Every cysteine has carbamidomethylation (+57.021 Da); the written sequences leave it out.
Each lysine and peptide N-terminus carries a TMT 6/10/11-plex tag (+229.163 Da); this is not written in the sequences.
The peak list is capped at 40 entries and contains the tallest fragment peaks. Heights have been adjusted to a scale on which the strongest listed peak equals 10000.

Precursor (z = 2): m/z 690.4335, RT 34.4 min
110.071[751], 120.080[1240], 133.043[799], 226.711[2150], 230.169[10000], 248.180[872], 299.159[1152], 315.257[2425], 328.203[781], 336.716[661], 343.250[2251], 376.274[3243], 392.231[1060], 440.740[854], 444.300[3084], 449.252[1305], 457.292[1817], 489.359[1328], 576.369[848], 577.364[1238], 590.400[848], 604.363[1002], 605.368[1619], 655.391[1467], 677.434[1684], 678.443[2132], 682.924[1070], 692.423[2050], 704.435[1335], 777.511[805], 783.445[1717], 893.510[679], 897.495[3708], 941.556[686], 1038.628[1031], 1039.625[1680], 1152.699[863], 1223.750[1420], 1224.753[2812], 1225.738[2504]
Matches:
1. INFVSTLK	99%
Share of listed intensity explained: 39%
Order taken from the database: none
Fragment assignments: 376.274 y1 | 489.359 y2 | 590.400 y3 | 677.434 y4 | 343.250 b1 | 457.292 b2 | 604.363 b3 | 315.257 a1 | 576.369 a3 | 120.080 immonium F | 230.169 cleaved tag

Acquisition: Species sampled: Arabidopsis thaliana. Sample conditions: material: whole seedlings. Proteins were digested with trypsin. Instrument = Q Exactive; fragmentation = HCD.